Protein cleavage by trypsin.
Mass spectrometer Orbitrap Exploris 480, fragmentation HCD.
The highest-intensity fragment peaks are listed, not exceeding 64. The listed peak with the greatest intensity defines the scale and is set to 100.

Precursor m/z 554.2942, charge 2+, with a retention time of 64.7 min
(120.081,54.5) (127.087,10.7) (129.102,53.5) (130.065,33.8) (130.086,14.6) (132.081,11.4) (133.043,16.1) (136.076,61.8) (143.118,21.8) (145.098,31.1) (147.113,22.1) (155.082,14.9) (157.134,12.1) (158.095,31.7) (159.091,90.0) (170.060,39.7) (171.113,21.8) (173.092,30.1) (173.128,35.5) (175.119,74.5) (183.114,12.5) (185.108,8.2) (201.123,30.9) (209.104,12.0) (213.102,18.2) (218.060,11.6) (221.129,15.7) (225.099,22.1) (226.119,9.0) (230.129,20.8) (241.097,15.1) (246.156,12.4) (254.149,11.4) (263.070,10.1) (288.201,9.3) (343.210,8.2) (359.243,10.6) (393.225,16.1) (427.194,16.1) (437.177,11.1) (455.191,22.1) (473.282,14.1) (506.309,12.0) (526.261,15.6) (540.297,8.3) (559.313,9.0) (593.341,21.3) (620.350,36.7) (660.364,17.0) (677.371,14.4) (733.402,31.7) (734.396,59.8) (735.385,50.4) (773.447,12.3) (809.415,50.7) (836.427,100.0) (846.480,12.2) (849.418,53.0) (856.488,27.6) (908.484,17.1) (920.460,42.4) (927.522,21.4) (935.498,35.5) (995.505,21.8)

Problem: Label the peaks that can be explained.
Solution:
* 120.081 = immonium F
* 145.098 = a2+
* 155.082 = b2-H2O+
* 158.095 = y1-NH3+
* 173.092 = b2+
* 175.119 = y1+
* 246.156 = y2+
* 254.149 = b3-H2O+
* 393.225 = y3+
* 506.309 = y4+
* 620.350 = y5+
* 735.385 = y6+
* 836.427 = y7+
* 935.498 = y8+

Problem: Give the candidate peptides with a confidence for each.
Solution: ATVTDNLFAR
Certainty: very high, 99%

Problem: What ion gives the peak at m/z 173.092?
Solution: Ion b2+ is the peak at m/z 173.092: the first 2 residues (AT), charge 1+.

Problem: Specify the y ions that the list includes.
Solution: y1, y2, y3, y4, y5, y6, y7 and y8.

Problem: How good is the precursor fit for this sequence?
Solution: The calculated m/z is 554.2933, so the error is +1.6 ppm.